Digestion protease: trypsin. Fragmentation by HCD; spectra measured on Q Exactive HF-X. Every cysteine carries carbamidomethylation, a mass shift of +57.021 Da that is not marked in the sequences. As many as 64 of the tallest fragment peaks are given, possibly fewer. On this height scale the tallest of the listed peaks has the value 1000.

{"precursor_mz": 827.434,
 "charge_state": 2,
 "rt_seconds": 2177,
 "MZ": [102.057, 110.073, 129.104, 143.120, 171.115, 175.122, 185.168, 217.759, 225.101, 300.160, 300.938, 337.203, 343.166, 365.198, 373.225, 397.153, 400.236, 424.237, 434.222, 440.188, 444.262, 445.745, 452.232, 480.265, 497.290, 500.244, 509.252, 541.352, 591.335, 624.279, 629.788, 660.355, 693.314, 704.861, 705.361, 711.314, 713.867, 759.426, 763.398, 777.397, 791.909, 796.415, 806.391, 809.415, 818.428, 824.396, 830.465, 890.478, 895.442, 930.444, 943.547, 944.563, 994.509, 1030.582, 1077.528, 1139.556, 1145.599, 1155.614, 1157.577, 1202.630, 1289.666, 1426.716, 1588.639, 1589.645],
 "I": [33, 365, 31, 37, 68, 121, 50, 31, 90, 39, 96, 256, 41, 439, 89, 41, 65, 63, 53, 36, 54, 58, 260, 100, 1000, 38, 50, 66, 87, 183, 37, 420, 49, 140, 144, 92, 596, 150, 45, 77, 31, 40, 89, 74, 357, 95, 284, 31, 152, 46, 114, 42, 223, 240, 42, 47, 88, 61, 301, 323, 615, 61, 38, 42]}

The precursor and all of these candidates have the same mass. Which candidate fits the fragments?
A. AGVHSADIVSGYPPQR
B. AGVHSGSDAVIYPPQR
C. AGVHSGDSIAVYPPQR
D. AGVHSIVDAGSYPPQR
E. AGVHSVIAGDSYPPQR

Option C. Matched fragment ions of the b and y series: 14 for A, 18 for B, 24 for C, 14 for D and 14 for E.

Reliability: 0.99
What each peak is: 110.07 imm(H); 143.12 internal AV-CO; 171.12 internal AV; 175.12 y(1); 225.10 internal HS; 337.20 a(4); 365.20 b(4); 397.15 internal HSGD; 400.24 y(3); 424.24 a(5); 434.22 b(5)-H2O; 452.23 b(5); 480.27 y(4)-NH3; 497.29 y(4); 509.25 b(6); 624.28 b(7); 660.36 y(5); 693.31 b(8)-H2O; 704.86 y(13)-H2O²⁺; 705.36 y(13)-NH3²⁺; 711.31 b(8); 713.87 y(13)²⁺; 759.43 y(6); 763.40 y(14)²⁺; 791.91 y(15)²⁺; 806.39 b(9)-H2O; 818.43 parent-H2O²⁺; 824.40 b(9); 830.47 y(7); 895.44 b(10); 943.55 y(8); 994.51 b(11); 1030.58 y(9); 1139.56 b(12)-H2O; 1145.60 y(10); 1157.58 b(12); 1202.63 y(11); 1289.67 y(12); 1426.72 y(13)